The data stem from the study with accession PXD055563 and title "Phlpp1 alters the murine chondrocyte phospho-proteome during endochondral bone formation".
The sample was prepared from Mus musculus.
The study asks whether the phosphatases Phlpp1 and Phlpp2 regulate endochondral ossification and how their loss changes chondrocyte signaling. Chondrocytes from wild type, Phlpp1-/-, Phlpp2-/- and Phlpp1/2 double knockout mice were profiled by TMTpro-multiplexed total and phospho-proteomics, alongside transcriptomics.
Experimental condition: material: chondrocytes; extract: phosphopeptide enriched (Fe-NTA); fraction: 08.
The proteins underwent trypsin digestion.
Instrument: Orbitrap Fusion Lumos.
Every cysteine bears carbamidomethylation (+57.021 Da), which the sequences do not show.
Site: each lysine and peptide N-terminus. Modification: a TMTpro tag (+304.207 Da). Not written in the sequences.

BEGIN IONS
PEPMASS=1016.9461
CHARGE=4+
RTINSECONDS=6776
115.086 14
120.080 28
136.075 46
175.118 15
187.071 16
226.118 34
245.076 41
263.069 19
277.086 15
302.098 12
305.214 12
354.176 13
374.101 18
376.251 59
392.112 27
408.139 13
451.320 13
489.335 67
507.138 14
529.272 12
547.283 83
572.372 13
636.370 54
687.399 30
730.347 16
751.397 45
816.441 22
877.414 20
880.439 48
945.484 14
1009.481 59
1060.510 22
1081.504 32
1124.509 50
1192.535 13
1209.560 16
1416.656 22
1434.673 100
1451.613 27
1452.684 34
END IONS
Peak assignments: 175.12 y1, 547.28 y5, 376.25 b1, 489.34 b2, 636.37 b3, 751.40 b4, 880.44 b5, 1009.48 b6, 1124.51 b7, 529.27 y5-H2O, 730.35 y7-H3PO4, 877.41 y8-H3PO4, 1081.50 y10-H3PO4, 1209.56 y11-H3PO4, 1434.67 y13-H3PO4, 572.37 b3-CH4SO, 687.40 b4-CH4SO, 816.44 b5-CH4SO, 945.48 b6-CH4SO, 1060.51 b7-CH4SO, 1451.61 b10-CH4SO, 187.07 DA internal, 226.12 PQ internal, 245.08 DE internal, 263.07 M[Oxidation]D internal, 277.09 M[Oxidation]E internal, 302.10 DAD internal, 354.18 PQQ internal, 374.10 M[Oxidation]DE-H2O internal, 392.11 M[Oxidation]DE internal, 408.14 DEY internal, 507.14 DM[Oxidation]ED internal, 120.08 imm F, 136.08 imm Y, 305.21 tag ion
Possible sequences:
- ALM[Oxidation]DEEDM[Oxidation]EDVVDADEYLIPQQGFFNS[Phospho]PSTSR | 85%
- something unlisted | 15%
Mods: oxidation on M3, oxidation on M8 and phosphorylation on S27
Elemental formula: C164[13C]7H260N39[15N]2O67PS2
Calculated monoisotopic mass: 4063.7553 Da
Intensity explained: 92%
Backbone bonds with an ion: 9 of 31
Protein match: Epidermal growth factor receptor (Egfr, Q01279)
Location: 1002-1033
Residues the ladder does not order: M8-S27, P28-S31